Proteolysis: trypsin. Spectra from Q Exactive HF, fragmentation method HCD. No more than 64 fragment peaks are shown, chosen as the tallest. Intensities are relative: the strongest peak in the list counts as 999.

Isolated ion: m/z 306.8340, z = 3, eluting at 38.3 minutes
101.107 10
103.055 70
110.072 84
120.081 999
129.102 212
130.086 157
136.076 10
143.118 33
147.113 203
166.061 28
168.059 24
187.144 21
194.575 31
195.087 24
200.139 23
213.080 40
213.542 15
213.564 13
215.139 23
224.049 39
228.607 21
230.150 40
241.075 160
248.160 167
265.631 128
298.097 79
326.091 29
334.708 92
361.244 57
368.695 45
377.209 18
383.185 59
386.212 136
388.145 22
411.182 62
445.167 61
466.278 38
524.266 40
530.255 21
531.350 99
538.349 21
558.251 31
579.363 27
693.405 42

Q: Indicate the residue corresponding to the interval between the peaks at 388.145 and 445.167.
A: The spacing comes out at 57.022. That corresponds to glycine (G), residue mass 57.021.

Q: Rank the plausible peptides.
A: {"FCHGILTK": "99%"}

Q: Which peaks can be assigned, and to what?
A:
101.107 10 immonium K
103.055 70 ?
110.072 84 immonium H
120.081 999 immonium F
129.102 212 y(1)-H2O
130.086 157 y(1)-NH3
136.076 10 ?
143.118 33 ?
147.113 203 y(1)
166.061 28 ?
168.059 24 ?
187.144 21 internal-LT-CO
194.575 31 b(3)²⁺
195.087 24 internal-HG
200.139 23 ?
213.080 40 internal-CH-CO
213.542 15 ?
213.564 13 ?
215.139 23 internal-LT
224.049 39 ?
228.607 21 ?
230.150 40 y(2)-H2O
241.075 160 internal-CH
248.160 167 y(2)
265.631 128 ?
298.097 79 internal-CHG
326.091 29 ?
334.708 92 y(6)²⁺
361.244 57 y(3)
368.695 45 ?
377.209 18 y(7)-H2O²⁺
383.185 59 ?
386.212 136 y(7)²⁺
388.145 22 b(3)
411.182 62 internal-CHGI
445.167 61 b(4)
466.278 38 ?
524.266 40 ?
530.255 21 a(5)
531.350 99 y(5)
538.349 21 ?
558.251 31 b(5)
579.363 27 ?
693.405 42 ?

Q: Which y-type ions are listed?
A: y1, y2, y3, y5, y6 and y7.

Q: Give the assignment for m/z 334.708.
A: The peak at m/z 334.708 belongs to y(6)²⁺, i.e. the last 6 residues (HGILTK), charge 2+.